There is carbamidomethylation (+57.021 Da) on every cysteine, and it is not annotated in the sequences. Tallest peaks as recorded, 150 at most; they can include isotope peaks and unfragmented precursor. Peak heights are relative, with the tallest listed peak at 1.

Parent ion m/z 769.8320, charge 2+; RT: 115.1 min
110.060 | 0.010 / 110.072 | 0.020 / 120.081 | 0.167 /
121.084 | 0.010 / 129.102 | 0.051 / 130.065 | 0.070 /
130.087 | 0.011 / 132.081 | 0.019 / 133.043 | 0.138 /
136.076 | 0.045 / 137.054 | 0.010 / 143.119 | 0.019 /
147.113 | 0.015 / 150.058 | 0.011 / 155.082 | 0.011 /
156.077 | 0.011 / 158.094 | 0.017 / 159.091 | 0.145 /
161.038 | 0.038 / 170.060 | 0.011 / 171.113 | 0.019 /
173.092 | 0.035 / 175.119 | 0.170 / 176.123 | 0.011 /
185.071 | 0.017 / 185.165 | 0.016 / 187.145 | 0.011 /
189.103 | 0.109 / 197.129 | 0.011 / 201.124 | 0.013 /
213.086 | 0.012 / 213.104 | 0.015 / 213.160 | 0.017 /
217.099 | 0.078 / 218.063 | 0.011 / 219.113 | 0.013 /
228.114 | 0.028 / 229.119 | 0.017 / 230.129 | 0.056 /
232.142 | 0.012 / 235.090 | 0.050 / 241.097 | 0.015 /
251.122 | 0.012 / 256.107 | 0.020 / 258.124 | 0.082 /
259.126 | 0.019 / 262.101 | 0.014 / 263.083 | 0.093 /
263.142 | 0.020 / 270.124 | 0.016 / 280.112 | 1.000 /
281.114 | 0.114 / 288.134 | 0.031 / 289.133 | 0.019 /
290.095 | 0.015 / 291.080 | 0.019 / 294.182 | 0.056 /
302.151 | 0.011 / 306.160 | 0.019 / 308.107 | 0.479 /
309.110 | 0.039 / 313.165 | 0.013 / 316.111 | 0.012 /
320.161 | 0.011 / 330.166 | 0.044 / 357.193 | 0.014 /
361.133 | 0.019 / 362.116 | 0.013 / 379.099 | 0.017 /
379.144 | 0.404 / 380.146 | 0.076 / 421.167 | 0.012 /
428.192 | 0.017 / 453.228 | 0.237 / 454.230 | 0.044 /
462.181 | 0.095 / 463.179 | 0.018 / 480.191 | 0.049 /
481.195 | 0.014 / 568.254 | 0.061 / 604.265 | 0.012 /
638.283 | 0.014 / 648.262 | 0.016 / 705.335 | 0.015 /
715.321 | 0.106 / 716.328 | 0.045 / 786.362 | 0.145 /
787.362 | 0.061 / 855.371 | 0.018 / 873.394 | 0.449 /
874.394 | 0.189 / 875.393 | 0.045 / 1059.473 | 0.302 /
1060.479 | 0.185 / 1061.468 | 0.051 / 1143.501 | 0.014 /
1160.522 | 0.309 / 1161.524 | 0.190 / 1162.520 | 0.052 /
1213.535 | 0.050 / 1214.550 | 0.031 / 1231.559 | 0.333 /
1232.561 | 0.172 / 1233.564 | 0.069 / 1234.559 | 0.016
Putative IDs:
- CFATWSAFDFMR (confidence 99%)
Modifications: only the fixed ones
Elemental formula: C71H95N17O18S2
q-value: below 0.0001
Protein match: Carboxynorspermidine/carboxyspermidine decarboxylase (Pden_2956, A1B696)
Position in protein: 40-51
Interpreted peaks: 120.081 immonium F, 121.084 immonium F iso1, 133.043 a1, 155.082 AT-H2O internal, 158.094 y1-NH3, 159.091 immonium W, 173.092 AT internal, 175.119 y1, 176.123 y1 iso1, 219.113 FA internal, 270.124 TW-H2O internal, 280.112 a2, 281.114 a2 iso1, 288.134 TW internal, 289.133 y2-NH3, 290.095 b2-H2O, 302.151 FAT-H2O internal, 306.160 y2, 308.107 b2, 309.110 b2 iso1, 320.161 FAT internal, 361.133 b3-H2O, 379.144 b3, 380.146 b3 iso1, 428.192 y7-H2O^2, 453.228 y3, 454.230 y3 iso1, 462.181 b4-H2O, 480.191 b4, 481.195 b4 iso1, 568.254 y4, 648.262 b5-H2O, 715.321 y5, 716.328 y5 iso1, 786.362 y6, 787.362 y6 iso1, 873.394 y7, 874.394 y7 iso1, 875.393 y7 iso2, 1059.473 y8, 1060.479 y8 iso1, 1143.501 y9-NH3, 1160.522 y9, 1161.524 y9 iso1, 1162.520 y9 iso2, 1231.559 y10, 1232.561 y10 iso1, 1233.564 y10 iso2, 1234.559 y10 iso3

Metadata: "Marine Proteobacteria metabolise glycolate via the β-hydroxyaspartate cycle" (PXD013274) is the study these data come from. Taxon: Paracoccus denitrificans PD1222. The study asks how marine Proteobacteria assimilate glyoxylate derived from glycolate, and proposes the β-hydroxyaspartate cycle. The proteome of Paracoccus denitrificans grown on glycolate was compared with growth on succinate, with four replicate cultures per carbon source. Conditions of this sample: strain: PD1222; material: cells; time: mid-exponential phase; extract: SDS lysate, tryptic peptides (SP3). Protease used: trypsin. Run on Q Exactive.